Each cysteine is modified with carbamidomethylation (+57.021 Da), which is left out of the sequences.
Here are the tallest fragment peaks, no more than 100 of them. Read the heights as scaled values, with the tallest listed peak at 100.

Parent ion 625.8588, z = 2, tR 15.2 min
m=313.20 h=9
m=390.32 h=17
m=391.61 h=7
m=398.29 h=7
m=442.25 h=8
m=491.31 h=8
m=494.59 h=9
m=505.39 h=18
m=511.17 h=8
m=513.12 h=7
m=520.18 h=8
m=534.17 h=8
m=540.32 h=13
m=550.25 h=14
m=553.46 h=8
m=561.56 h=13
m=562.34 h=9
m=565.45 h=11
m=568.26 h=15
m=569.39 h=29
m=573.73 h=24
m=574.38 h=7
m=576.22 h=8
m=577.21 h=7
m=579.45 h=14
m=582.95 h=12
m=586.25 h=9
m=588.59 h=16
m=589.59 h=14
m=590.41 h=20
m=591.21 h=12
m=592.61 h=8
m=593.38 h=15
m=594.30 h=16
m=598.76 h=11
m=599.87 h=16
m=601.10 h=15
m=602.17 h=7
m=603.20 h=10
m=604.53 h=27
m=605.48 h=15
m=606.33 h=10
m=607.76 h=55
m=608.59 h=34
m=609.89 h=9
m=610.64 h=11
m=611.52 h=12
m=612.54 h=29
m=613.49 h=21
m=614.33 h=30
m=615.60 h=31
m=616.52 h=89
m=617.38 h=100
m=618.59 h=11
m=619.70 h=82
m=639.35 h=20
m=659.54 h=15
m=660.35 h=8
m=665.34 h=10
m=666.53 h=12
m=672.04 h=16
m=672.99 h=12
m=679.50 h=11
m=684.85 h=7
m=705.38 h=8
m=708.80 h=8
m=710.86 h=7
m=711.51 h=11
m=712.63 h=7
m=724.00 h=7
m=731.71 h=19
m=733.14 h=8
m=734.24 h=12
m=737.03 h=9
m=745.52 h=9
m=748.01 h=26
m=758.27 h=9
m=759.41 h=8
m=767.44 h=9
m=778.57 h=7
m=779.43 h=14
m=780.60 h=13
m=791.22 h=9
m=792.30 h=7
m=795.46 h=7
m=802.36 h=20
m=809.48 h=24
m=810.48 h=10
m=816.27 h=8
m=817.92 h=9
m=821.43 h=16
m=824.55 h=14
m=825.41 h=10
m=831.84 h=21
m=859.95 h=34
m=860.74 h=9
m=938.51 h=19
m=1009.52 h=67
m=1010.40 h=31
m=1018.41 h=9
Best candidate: IKAEGIVYTTR - 99%
Mods: none; Monoisotopic mass: 1249.7030 Da; Precursor error: +0.0 ppm; Matched intensity: 18%; Source protein: Alpha-aminoadipic semialdehyde synthase, mitochondrial (AASS, F6Q1I3); Location: 918-928; Organism: Equus caballus
Explained peaks:
540.32	y4
639.35	y5
809.48	y7
938.51	y8
1009.52	y9
313.20	b3
442.25	b4
711.51	b7
616.52	prec-H2O 2+
810.48	y7 13C
1010.40	y9 13C

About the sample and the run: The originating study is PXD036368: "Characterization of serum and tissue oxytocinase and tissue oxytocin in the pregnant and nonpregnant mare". Species of origin: Equus caballus. Digest: trypsin. These spectra were measured on Orbitrap Fusion. Fragment m/z values are accurate only to about 0.5.